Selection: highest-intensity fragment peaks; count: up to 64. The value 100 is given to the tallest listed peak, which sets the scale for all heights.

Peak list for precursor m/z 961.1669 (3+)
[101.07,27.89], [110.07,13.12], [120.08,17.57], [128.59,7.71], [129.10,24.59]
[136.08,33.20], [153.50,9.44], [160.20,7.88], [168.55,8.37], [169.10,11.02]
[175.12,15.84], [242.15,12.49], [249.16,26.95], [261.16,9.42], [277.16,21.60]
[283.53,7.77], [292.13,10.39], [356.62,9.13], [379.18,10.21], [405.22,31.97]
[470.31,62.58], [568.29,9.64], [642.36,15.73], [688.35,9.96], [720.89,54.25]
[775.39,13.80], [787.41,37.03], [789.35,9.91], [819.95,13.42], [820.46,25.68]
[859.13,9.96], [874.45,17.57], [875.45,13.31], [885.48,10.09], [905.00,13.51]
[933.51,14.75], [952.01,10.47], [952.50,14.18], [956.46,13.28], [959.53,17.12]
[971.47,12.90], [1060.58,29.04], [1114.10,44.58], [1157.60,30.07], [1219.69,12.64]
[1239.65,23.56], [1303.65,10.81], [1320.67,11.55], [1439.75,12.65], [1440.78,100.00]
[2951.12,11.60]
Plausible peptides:
#1 YLQYSPENPLHVPPWTGFIGDPVVR [0.90]
Calculated mass: 2880.4599 Da
Intensity explained: 58%
Backbone bonds with an ion: 10 of 24
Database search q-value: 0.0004
Neutral mass: 2880.479 Da
Marked peaks: y1 = 175.12 | y4 = 470.31 | y6 = 642.36 | y9 = 959.53 | y10 = 1060.58 | y13 = 1440.78 | y13++ = 720.89 | y20++ = 1114.10 | y21++ = 1157.60 | b2 = 277.16 | b3 = 405.22 | y8-NH3 = 885.48 | a2 = 249.16 | internal LQ = 242.15 | internal QY = 292.13 | internal PENPLH = 688.35 | imm(Q) = 101.07 | imm(H) = 110.07 | imm(F) = 120.08 | imm(Y) = 136.08

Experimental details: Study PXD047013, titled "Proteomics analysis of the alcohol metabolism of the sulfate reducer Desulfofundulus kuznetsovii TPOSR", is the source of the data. This one is from Desulfofundulus sp. TPOSR. Digestion protease: trypsin. Data were collected with HCD fragmentation on Orbitrap Exploris 480.